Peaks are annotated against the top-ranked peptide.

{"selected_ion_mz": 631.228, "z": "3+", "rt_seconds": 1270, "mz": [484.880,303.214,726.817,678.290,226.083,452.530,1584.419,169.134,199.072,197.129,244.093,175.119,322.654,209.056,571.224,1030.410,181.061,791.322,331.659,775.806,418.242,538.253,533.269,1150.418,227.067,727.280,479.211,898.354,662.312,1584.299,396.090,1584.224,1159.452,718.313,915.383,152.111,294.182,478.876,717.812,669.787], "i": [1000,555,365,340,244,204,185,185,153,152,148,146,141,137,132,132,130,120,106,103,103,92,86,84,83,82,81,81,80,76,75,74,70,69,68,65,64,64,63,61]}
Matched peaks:
175.119	y1
303.214	y2
152.111	y2++
418.242	y3
533.269	y4
662.312	y5
331.659	y5++
244.093	b2
322.654	y5-H2O++
727.280	y12-H3PO4++
775.806	y13-H3PO4++
226.083	b2-H2O
227.067	b2-NH3
294.182	int. PPV
538.253	int. PPVED
Possible sequences:
- ENPPVEDS(ph)S(ph)DEDDKR	99%
PTMs: phosphorylation on S8 and phosphorylation on S9; Intensity explained: 34%; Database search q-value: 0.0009; Organism: Homo sapiens

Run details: The origin of the sample is Homo sapiens. The sample: strain: U2OS; material: cells; genotype: stable HA-RelA expression; treatment: etoposide; dose: 50 µM; time: 60 min; medium: DMEM with 10% FBS; extract: anti-HA RelA immunoprecipitation, TiO2 phosphopeptide enrichment. Digestion enzyme: trypsin. Instrument used: Q Exactive HF. Fragmentation used: HCD.